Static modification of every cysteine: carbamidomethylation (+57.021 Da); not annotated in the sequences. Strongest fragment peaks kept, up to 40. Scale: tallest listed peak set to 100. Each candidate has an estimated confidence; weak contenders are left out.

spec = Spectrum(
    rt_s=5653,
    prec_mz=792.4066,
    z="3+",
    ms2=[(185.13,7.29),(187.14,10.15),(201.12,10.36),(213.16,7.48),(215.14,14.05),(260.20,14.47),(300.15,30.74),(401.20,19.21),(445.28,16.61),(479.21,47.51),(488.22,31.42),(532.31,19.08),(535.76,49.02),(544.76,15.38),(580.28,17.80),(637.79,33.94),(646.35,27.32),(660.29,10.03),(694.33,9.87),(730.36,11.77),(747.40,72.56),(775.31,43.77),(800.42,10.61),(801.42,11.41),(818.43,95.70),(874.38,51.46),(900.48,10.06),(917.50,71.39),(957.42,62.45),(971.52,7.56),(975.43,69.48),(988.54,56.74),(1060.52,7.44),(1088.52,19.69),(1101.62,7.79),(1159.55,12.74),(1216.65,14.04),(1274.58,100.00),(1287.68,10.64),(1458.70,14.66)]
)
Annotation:
- internal IA, 185.13
- internal TI-CO, 187.14
- internal VT, 201.12
- internal TI, 215.14
- y2, 260.20
- internal IAD, 300.15
- internal TIAD, 401.20
- y4, 445.28
- b9-H2O^2+, 479.21
- b9^2+, 488.22
- y5, 532.31
- b10-H2O^2+, 535.76
- b10^2+, 544.76
- b11^2+, 580.28
- b12^2+, 637.79
- y6, 646.35
- b6, 660.29
- b13^2+, 694.33
- y7-NH3, 730.36
- y7, 747.40
- b7, 775.31
- y8-H2O, 800.42
- y8, 818.43
- b8, 874.38
- y9-NH3, 900.48
- y9, 917.50
- b9-H2O, 957.42
- b9, 975.43
- y10, 988.54
- a10, 1060.52
- b10, 1088.52
- y11, 1101.62
- b11, 1159.55
- y12, 1216.65
- b12, 1274.58
- y13, 1287.68
- b14, 1458.70
Match: RSGETEDVTIADLAVATNSGQIK [99%]
Chemical formula: C98H167N29O39
Calculated mass: 2374.1976 Da
Backbone bonds with an ion: 15 of 22
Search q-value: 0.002
Precursor neutral mass: 2374.198 Da
Termini: one end was not made by the enzyme
Residues whose order the peaks leave open: R1-E6, G20-Q21, I22-K23

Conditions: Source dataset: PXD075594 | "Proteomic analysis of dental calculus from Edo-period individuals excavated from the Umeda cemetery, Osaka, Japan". Conditions of this sample: organism: Homo sapiens; material: dental calculus (archaeological). Peptides were produced with trypsin as the protease. Tandem mass spectra were obtained on Q Exactive Plus by means of HCD fragmentation.